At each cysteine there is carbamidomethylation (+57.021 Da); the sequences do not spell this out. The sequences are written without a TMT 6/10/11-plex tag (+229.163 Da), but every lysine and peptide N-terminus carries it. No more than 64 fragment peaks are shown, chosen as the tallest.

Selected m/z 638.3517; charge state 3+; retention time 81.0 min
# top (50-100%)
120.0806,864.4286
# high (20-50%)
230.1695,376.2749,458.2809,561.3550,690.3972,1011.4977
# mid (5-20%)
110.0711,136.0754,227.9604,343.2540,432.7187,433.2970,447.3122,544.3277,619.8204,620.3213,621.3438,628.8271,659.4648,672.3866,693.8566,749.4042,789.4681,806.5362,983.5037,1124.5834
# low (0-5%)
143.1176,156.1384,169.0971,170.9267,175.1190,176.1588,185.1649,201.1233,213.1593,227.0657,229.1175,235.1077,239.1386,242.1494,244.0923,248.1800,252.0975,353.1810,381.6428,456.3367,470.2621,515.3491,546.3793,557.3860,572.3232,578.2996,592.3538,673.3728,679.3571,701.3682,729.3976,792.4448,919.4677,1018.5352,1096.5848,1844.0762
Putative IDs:
* LDYQDFLVENAK - 99%
Calculated mass: 1912.0348 Da
Explained intensity: 73%
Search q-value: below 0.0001
Source protein: Aspartyl-tRNA synthetase, mitochondrial, isoform D (AspRS-m, M9PDL2)
Protein positions: 864-875
Neutral mass: 1912.033 Da
Stretches of unproven order: none
Peak annotations: imm(F) = 120.0806 | imm(Y) = 136.0754 | internal LV-CO = 185.1649 | internal VE-CO = 201.1233 | internal LV = 213.1593 | internal VE = 229.1175 | whole tag = 230.1695 | internal QD = 244.0923 | b1 = 343.2540 | y1 = 376.2749 | y2 = 447.3122 | b2 = 458.2809 | y3-NH3 = 544.3277 | y3 = 561.3550 | b3 = 621.3438 | y4-H2O = 672.3866 | y4-NH3 = 673.3728 | y4 = 690.3972 | b4 = 749.4042 | y5 = 789.4681 | b5 = 864.4286 | a6 = 983.5037 | b6 = 1011.4977 | a7 = 1096.5848 | b7 = 1124.5834

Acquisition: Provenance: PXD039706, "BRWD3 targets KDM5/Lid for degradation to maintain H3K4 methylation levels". Source species: Drosophila melanogaster. Recorded for this sample: material: embryos; time: 18-24 h after egg laying; extract: anti-HA immunoprecipitation; mixed conditions: BRWD3-HA IP and Oregon-R control IP, 3 replicates each. Enzyme used for proteolysis: trypsin. Peptides were fragmented with HCD and the spectra were recorded on Orbitrap Fusion.